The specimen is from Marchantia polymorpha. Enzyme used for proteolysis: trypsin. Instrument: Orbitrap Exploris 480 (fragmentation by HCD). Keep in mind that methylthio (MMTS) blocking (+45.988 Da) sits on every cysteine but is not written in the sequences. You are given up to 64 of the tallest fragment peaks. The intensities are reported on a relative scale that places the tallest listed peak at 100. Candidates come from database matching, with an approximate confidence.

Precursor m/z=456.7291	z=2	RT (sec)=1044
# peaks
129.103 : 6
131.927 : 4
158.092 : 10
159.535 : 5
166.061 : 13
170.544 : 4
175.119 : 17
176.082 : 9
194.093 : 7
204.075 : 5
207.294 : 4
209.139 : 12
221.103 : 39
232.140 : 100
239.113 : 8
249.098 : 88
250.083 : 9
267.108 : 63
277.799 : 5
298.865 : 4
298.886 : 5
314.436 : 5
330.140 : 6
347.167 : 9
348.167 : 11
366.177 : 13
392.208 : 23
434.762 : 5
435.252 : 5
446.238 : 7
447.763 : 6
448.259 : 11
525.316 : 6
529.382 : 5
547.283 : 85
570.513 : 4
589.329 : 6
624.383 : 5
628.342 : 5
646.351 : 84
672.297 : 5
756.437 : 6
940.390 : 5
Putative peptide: EHVTVDGR
P(correct): 0.99
Not ruled out: none close
Modified residues: none; Elemental formula: C37H61N13O14; Monoisotopic mass: 911.4461 Da; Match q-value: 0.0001; Source protein: FAD/NAD(P)-binding domain-containing protein (AXG93_3833s1250, A0A176VN79); Protein positions: 242-249; Measured neutral mass: 911.444 Da
Matched peaks:
175.119,y1
232.140,y2
347.167,y3
446.238,y4
547.283,y5
646.351,y6
392.208,y7^2+
267.108,b2
366.177,b3
158.092,y1-17
330.140,y3-17
628.342,y6-18
249.098,b2-18
348.167,b3-18
239.113,a2